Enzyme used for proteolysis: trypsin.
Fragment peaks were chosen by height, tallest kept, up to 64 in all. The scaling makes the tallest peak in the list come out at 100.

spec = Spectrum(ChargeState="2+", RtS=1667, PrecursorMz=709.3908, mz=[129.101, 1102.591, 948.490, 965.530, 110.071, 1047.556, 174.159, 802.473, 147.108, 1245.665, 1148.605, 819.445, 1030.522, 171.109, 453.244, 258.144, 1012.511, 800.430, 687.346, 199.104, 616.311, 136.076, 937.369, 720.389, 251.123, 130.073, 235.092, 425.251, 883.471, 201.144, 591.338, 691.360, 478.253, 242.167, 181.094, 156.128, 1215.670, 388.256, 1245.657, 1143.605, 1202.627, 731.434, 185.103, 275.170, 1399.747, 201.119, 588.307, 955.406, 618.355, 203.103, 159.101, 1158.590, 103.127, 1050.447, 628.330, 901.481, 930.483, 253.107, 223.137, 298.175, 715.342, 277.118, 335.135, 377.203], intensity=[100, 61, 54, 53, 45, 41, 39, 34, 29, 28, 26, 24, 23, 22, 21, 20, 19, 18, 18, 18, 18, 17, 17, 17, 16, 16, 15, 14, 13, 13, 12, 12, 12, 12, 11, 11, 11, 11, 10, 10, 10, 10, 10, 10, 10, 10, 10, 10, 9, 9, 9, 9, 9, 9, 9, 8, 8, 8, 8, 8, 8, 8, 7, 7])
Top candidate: TTLHYALTELQK (high, 99%)
PTMs: none | Elemental formula: C64H104N16O20 | Order taken from the database: Q11-K12
Identified fragments: [(275.170, "y(2)"), (388.256, "y(3)"), (618.355, "y(5)"), (731.434, "y(6)"), (802.473, "y(7)"), (965.530, "y(8)"), (1102.591, "y(9)"), (1215.670, "y(10)"), (203.103, "b(2)"), (453.244, "b(4)"), (616.311, "b(5)"), (687.346, "b(6)"), (800.430, "b(7)"), (901.481, "b(8)"), (1030.522, "b(9)"), (1143.605, "b(10)"), (129.101, "y(1)-18"), (258.144, "y(2)-17"), (298.175, "b(3)-18"), (883.471, "b(8)-18"), (1012.511, "b(9)-18"), (425.251, "a(4)"), (110.071, "immonium H"), (136.076, "immonium Y")]